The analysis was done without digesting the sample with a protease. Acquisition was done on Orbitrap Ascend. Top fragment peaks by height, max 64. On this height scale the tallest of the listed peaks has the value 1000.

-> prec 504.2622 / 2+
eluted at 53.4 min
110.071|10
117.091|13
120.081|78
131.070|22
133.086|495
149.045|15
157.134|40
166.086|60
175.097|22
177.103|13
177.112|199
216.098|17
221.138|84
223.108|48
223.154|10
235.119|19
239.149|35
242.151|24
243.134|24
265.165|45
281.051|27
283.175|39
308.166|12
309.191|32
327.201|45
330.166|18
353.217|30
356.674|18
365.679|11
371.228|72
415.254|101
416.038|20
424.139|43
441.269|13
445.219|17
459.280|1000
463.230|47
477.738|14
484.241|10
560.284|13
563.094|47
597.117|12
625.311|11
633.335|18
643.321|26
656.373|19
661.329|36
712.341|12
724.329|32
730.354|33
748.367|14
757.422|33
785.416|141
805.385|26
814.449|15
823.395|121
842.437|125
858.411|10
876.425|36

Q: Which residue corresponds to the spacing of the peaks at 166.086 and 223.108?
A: The match is glycine (G): gap 57.022, residue mass 57.021.

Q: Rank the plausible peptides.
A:
#1 ALVRESEGF, confident

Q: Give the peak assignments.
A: 785.416: b7, 842.437: b8, 823.395: y7, 120.081: immonium F, 166.086: y1, 223.108: y2, 157.134: a2, 757.422: a7, 724.329: y6, 805.385: y7-H2O, 656.373: b6

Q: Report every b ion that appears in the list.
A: b6, b7 and b8.

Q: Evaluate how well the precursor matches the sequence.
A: The calculated m/z comes out at 504.2615, for an error of +1.5 ppm.